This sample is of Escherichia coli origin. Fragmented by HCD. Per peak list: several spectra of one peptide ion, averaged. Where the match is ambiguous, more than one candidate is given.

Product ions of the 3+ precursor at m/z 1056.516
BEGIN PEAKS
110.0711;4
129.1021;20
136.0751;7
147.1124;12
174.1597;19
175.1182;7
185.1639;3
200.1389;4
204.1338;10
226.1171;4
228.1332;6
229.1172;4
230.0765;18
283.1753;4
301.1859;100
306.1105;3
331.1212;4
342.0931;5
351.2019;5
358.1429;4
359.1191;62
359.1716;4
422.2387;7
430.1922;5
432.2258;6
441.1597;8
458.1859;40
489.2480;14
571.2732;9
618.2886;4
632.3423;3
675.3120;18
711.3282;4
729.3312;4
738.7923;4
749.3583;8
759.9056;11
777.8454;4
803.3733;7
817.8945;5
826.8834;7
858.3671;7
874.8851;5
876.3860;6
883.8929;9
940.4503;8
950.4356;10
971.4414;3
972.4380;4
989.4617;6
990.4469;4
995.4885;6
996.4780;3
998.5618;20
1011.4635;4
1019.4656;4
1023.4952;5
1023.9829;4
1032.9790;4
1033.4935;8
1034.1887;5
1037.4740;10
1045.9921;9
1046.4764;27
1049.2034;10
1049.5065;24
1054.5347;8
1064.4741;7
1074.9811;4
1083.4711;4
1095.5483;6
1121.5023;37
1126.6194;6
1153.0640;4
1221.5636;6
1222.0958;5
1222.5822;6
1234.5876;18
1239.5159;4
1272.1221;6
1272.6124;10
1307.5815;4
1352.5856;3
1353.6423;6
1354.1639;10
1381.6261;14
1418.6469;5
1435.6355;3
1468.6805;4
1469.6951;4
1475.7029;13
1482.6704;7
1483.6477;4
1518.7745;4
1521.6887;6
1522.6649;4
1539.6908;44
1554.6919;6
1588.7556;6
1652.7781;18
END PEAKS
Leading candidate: TILYCLNPRDNEVLGTMIGNFQGEGMPGK
Estimated confidence: 0.90
Modifications: none
Calculated mass: 3166.5250 Da
Protein match: Uronate isomerase (uxaC, P0A8G3)
Position in protein: 346-374
Organism: Escherichia coli
Fragment matches: 147.1124 y1, 204.1338 y2, 301.1859 y3, 432.2258 y4, 489.2480 y5, 618.2886 y6, 675.3120 y7, 803.3733 y8, 950.4356 y9, 1064.4741 y10, 1121.5023 y11, 1234.5876 y12, 129.1021 y1-H2O, 283.1753 y3-H2O, 1046.4764 y10-H2O, 1468.6805 y27-NH3^2+, 359.1191 internal DNE, 458.1859 internal DNEV, 136.0751 Y immonium